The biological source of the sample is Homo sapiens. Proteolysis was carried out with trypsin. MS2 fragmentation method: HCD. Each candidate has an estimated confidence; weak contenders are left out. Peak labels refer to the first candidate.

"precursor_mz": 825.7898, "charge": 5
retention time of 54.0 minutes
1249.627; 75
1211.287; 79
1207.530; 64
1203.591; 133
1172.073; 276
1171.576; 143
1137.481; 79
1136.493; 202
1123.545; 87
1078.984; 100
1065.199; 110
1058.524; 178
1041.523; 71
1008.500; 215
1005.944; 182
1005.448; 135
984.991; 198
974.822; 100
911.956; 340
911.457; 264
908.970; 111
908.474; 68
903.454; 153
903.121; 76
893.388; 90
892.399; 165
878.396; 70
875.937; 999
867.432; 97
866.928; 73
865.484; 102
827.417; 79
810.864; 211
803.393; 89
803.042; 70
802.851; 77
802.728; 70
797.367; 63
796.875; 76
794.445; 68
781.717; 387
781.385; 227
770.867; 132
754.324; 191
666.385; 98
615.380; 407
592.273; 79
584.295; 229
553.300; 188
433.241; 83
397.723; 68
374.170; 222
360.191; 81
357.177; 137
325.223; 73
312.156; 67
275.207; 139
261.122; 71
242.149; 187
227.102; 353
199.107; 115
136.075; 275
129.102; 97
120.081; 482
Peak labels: 120.081 is imm(F); 129.102 is y1-H2O; 136.075 is imm(Y); 199.107 is internal PE-CO; 227.102 is internal PE; 261.122 is b2; 275.207 is y2; 325.223 is internal PVK; 357.177 is y9³⁺; 360.191 is b3; 374.170 is internal PEF; 584.295 is y15³⁺; 592.273 is internal PEFFA; 615.380 is y5; 754.324 is b12²⁺; 770.867 is y13²⁺; 781.385 is y20³⁺; 781.717 is y20³⁺+i; 810.864 is b13²⁺; 827.417 is y14²⁺; 866.928 is y15-H2O²⁺; 867.432 is y15-NH3²⁺; 875.937 is y15²⁺; 892.399 is b14²⁺; 911.457 is y16²⁺; 911.956 is y16²⁺+i; 984.991 is y17²⁺; 1005.448 is b16²⁺; 1005.944 is b16²⁺+i; 1058.524 is y18²⁺; 1078.984 is b17²⁺; 1171.576 is y20²⁺; 1172.073 is y20²⁺+i
Ranking:
1. YPVKPEEM[Oxidation]DWSELYPEFFAPLTQNQSHDDPKDKK	90%
Elemental formula: C187H270N44O60S
Monoisotopic mass: 4123.9150 Da
Bond coverage: 14 of 33
Protein: tRNA (guanine-N(7)-)-methyltransferase (METTL1, Q9UBP6)
Residues: 37-70
Taxon: Homo sapiens